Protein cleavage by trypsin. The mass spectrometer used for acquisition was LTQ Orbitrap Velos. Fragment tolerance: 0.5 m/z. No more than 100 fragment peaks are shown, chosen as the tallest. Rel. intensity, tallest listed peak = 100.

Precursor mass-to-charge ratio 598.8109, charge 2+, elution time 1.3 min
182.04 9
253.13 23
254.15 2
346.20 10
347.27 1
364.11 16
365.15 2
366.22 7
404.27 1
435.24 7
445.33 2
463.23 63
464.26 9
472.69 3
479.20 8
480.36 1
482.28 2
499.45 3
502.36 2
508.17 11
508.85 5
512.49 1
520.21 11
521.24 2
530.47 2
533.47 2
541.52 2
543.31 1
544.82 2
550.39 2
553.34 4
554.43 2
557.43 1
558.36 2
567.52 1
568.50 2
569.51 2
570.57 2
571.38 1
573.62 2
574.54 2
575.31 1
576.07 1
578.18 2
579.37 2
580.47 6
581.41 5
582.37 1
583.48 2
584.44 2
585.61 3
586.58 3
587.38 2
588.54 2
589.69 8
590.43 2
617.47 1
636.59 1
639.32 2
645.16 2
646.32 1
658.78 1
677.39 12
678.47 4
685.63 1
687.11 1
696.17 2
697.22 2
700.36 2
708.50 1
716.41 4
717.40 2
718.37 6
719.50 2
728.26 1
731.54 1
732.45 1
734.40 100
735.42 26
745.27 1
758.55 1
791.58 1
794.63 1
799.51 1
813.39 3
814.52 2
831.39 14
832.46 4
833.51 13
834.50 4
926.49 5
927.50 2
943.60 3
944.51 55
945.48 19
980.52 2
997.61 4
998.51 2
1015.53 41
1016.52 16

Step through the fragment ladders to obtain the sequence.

The neutral mass of the precursor (m/z 598.8109, 2+) is 1195.607 Da.

With water plus a proton (19.018) as the starting point, the y ladder from the C-terminus reads:
y1 182.04: +163.02 = Y
y2 253.13: +71.09 = A
y3 366.22: +113.09 = L/I
y4 479.20: +112.98 = L/I
y5 580.47: +101.27 = T
y6 677.39: +96.92 = P
y7 734.40: +57.01 = G
y8 833.51: +99.11 = V
y9 980.52: +147.01 = F
Step from the final y ion to the whole peptide (MH+): 216.09 = possibly D + T, or E + S (order not shown)

The b-ion series, read from the N-terminus, with a start of 1.007 (one proton):
b 364.11: +363.10 = a gap, left open
b 463.23: +99.12 = V
b 520.21: +56.98 = G
b 718.37: +198.16 = possibly P + T, or V + V (order not shown)
b 831.39: +113.02 = L/I
b 944.51: +113.12 = L/I
b 1015.53: +71.02 = A
Gap between the last b ion and the whole peptide (MH+, less water): 163.07 = Y

That gives (216.09 Da)FVGPTLLAY; these steps do not settle the rest. Read L as L or I.

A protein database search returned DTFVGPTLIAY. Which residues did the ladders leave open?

216.09 = DT (calculated 216.075)
The peptide's calculated mass is 1195.612 Da.

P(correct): 99%
Assigned peaks:
* 182.04 = y1+
* 253.13 = y2+
* 346.20 = b3-H2O+
* 364.11 = b3+
* 365.15 = b3+ isotope
* 366.22 = y3+
* 435.24 = a4+
* 463.23 = b4+
* 464.26 = b4+ isotope
* 479.20 = y4+
* 480.36 = y4+ isotope
* 502.36 = b5-H2O+
* 520.21 = b5+
* 521.24 = b5+ isotope
* 580.47 = y5+
* 589.69 = parent-H2O++
* 677.39 = y6+
* 678.47 = y6+ isotope
* 716.41 = y7-H2O+
* 717.40 = y7-H2O+ isotope
* 718.37 = b7+
* 719.50 = b7+ isotope
* 734.40 = y7+
* 735.42 = y7+ isotope
* 813.39 = b8-H2O+
* 814.52 = b8-H2O+ isotope
* 831.39 = b8+
* 832.46 = b8+ isotope
* 833.51 = y8+
* 834.50 = y8+ isotope
* 926.49 = b9-H2O+
* 927.50 = b9-H2O+ isotope
* 944.51 = b9+
* 945.48 = b9+ isotope
* 980.52 = y9+
* 997.61 = b10-H2O+
* 998.51 = b10-H2O+ isotope
* 1015.53 = b10+
* 1016.52 = b10+ isotope